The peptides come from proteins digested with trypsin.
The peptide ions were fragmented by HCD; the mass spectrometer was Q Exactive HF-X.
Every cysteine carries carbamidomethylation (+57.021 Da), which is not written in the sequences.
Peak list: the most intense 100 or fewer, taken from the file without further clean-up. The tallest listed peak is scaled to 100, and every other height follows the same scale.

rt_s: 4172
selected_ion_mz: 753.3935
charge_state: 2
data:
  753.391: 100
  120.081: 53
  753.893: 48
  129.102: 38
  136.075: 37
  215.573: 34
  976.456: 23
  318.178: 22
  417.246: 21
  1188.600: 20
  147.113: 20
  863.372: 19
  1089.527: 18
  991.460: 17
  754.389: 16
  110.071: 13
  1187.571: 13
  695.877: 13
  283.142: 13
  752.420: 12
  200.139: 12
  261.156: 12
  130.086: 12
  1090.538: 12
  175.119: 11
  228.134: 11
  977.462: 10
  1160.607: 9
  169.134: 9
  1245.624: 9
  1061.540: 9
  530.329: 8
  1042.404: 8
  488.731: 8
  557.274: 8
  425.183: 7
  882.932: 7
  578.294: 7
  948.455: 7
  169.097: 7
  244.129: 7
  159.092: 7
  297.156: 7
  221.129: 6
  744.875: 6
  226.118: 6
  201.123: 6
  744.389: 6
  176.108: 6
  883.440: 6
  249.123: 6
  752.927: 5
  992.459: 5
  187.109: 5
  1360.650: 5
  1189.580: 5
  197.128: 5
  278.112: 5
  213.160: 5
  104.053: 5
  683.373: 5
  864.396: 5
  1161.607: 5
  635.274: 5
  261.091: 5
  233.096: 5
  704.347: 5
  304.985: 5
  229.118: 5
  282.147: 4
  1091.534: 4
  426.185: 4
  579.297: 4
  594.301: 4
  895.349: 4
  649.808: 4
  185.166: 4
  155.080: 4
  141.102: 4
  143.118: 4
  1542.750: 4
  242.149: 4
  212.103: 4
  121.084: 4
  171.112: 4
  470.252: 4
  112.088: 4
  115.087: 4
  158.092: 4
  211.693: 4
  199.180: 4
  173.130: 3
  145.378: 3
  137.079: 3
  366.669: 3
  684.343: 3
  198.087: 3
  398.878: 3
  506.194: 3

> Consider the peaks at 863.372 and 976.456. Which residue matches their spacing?
The separation is 113.084, consistent with leucine or isoleucine (L/I) at residue mass 113.084.

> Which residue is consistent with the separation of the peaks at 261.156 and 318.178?
Gap of 57.022 observed, consistent with residue mass 57.021 for glycine (G).

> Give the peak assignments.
[(147.113, "y1+"), (261.156, "y2+"), (318.178, "y3+"), (417.246, "y4+"), (530.329, "y5+"), (695.877, "y12++"), (863.372, "b7+"), (976.456, "b8+"), (488.731, "b8++"), (1188.600, "b10+"), (1245.624, "b11+"), (129.102, "y1-H2O+"), (130.086, "y1-NH3+"), (244.129, "y2-NH3+"), (948.455, "a8+"), (1160.607, "a10+"), (744.389, "precursor-H2O++"), (744.875, "precursor-NH3++"), (753.391, "precursor++"), (104.053, "M immonium"), (112.088, "R-NH3 immonium"), (120.081, "F immonium"), (121.084, "F immonium iso1"), (753.893, "precursor++ iso1"), (754.389, "precursor++ iso2"), (977.462, "b8+ iso1"), (1161.607, "a10+ iso1")]

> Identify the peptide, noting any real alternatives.
  DRAEFPM[Oxidation]IIVGNK (confidence 95%)

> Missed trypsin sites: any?
Count: 1. Location: after R2.

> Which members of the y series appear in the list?
y1, y2, y3, y4, y5 and y12.

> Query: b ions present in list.
b7, b8, b10 and b11.